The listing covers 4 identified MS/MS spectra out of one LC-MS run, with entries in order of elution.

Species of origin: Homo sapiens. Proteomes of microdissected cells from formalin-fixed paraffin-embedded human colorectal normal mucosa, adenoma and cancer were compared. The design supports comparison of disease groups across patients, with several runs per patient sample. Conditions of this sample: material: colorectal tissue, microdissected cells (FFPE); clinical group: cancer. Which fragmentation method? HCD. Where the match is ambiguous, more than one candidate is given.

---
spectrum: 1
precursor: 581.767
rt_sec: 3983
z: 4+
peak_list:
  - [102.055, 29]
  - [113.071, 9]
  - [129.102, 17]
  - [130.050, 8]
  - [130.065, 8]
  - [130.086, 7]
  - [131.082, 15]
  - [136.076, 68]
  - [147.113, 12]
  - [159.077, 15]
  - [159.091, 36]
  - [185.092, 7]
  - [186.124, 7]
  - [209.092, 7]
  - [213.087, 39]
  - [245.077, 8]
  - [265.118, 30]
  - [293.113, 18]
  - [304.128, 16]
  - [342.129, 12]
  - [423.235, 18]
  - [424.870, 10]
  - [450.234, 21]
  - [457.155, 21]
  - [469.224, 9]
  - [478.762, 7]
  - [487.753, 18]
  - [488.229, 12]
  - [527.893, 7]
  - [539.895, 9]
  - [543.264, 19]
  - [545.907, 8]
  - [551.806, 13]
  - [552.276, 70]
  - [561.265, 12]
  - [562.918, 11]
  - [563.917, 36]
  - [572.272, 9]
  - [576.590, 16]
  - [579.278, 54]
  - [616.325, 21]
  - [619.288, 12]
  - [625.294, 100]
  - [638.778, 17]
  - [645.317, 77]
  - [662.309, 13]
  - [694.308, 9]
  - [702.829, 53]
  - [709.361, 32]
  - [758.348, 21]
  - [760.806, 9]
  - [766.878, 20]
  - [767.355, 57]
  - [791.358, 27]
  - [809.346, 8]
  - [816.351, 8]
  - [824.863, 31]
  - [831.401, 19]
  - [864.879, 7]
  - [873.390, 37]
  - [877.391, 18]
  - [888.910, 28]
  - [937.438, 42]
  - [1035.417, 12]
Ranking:
* KGTYEPDEDWEEQREERK: 0.99
Fragment matches: [(147.113, "y1 +K"), (423.235, "y6(2+)"), (487.753, "y7(2+) +E"), (552.276, "y8(2+) +E"), (645.317, "y9(2+) +W"), (702.829, "y10(2+) +D"), (767.355, "y11(2+) +E"), (824.863, "y12(2+) +D"), (873.390, "y13(2+) +P"), (186.124, "b2 +KG"), (450.234, "b4 +TY"), (579.278, "b5 +E"), (791.358, "b7 +PD"), (129.102, "y1-18"), (130.086, "y1-17"), (758.348, "y11-18(2+)"), (816.351, "y12-17(2+)"), (864.879, "y13-17(2+)"), (561.265, "b5-18"), (131.082, "internal-GT-28"), (159.077, "internal-GT"), (185.092, "internal-PD-28"), (213.087, "internal-PD"), (245.077, "internal-DE"), (265.118, "internal-TY"), (293.113, "internal-YE"), (342.129, "internal-EPD"), (457.155, "internal-PDED"), (102.055, "imm. E"), (136.076, "imm. Y"), (159.091, "imm. W")]

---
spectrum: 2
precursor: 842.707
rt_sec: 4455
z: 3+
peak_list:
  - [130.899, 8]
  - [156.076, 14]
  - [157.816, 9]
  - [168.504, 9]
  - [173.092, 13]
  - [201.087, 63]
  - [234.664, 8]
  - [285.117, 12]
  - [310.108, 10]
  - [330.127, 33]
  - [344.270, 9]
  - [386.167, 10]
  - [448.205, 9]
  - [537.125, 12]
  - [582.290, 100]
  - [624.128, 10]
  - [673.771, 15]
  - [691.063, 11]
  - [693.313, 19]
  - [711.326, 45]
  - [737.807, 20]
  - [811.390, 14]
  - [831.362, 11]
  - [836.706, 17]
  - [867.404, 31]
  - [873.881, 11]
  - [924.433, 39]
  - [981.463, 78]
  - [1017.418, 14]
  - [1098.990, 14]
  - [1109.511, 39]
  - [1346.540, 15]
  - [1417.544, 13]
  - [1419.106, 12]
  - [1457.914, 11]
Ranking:
* AEEAGEGRGDSTGEAGAGGGVEPSLEH: 0.90
Fragment matches: [(156.076, "y1 +H"), (285.117, "y2 +E"), (582.290, "y5 +PSL"), (711.326, "y6 +E"), (867.404, "y8 +GV"), (924.433, "y9 +G"), (981.463, "y10 +G"), (1109.511, "y12 +GA"), (1098.990, "y24(2+)"), (201.087, "b2 +AE"), (330.127, "b3 +E"), (1346.540, "b14"), (673.771, "b14(2+)"), (737.807, "b16(2+) +AG"), (693.313, "y6-18"), (173.092, "a2"), (836.706, "precursor-18(3+)")]

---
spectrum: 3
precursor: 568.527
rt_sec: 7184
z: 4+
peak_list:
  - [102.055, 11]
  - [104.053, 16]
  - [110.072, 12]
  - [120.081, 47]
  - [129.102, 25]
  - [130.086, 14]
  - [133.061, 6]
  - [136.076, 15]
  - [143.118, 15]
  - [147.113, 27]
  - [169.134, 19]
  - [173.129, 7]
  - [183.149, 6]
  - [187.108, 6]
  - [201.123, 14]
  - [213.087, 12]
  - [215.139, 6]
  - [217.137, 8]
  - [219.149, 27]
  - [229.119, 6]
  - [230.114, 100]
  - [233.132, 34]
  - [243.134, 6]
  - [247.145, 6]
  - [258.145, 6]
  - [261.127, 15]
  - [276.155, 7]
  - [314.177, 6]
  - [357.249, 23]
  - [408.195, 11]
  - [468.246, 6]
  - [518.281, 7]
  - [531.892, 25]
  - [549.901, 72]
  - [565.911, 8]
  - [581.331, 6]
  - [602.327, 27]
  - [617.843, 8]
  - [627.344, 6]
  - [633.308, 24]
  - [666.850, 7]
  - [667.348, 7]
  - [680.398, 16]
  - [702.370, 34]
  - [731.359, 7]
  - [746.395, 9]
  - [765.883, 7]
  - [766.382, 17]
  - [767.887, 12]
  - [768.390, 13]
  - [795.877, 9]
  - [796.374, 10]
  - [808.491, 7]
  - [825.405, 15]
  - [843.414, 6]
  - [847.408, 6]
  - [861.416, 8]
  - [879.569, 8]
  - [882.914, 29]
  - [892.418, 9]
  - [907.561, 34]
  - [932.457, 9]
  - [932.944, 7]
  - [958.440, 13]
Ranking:
* M(ox)LFVDDMAEPRETPEHPLK: 0.99
Fragment matches: [(147.113, "y1 +K"), (357.249, "y3 +PL"), (602.327, "y10(2+)"), (666.850, "y11(2+) +E"), (702.370, "y12(2+) +A"), (767.887, "y13(2+) +M"), (825.405, "y14(2+) +D"), (882.914, "y15(2+) +D"), (932.457, "y16(2+) +V"), (261.127, "b2 +M(ox)L"), (408.195, "b3 +F"), (129.102, "y1-18"), (130.086, "y1-17"), (233.132, "a2"), (102.055, "imm. E"), (104.053, "imm. M"), (110.072, "imm. H"), (120.081, "imm. F"), (667.348, "y11(2+) M+1"), (768.390, "y13(2+) M+1")]

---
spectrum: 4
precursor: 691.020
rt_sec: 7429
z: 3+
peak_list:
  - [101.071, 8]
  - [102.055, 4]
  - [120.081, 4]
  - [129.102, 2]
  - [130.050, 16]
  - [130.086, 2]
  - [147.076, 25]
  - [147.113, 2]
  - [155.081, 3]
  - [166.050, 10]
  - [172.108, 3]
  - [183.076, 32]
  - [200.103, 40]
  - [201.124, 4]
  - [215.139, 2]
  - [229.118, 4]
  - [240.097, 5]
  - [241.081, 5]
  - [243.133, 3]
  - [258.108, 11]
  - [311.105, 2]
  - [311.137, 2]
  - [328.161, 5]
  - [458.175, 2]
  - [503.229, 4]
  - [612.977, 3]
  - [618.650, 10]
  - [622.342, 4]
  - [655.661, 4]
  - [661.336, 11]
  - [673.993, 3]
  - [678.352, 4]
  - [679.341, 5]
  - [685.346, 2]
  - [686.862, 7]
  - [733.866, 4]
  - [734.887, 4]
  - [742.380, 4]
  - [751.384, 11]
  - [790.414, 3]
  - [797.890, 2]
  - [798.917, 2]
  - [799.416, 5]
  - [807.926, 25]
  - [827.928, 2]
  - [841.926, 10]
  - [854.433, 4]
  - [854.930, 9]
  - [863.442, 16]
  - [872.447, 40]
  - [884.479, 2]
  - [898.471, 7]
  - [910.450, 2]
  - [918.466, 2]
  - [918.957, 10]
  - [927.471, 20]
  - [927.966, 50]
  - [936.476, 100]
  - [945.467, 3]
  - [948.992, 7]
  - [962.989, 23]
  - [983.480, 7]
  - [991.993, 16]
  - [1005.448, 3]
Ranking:
* AQQELEEQTRRALELEQ: 0.99
Fragment matches: [(147.076, "y1 +Q"), (622.342, "y10(2+)"), (686.862, "y11(2+) +E"), (751.384, "y12(2+) +E"), (807.926, "y13(2+) +L"), (872.447, "y14(2+) +E"), (936.476, "y15(2+) +Q"), (200.103, "b2 +AQ"), (328.161, "b3 +Q"), (685.346, "b11(2+)"), (841.926, "b14(2+) +ALE"), (898.471, "b15(2+) +L"), (962.989, "b16(2+) +E"), (130.050, "y1-17"), (258.108, "y2-18"), (678.352, "y11-17(2+)"), (742.380, "y12-18(2+)"), (798.917, "y13-18(2+)"), (799.416, "y13-17(2+)"), (863.442, "y14-18(2+)"), (927.471, "y15-18(2+)"), (927.966, "y15-17(2+)"), (991.993, "y16-17(2+)"), (183.076, "b2-17"), (311.137, "b3-17"), (172.108, "a2"), (215.139, "internal-EL-28"), (243.133, "internal-EL"), (101.071, "imm. Q"), (102.055, "imm. E")]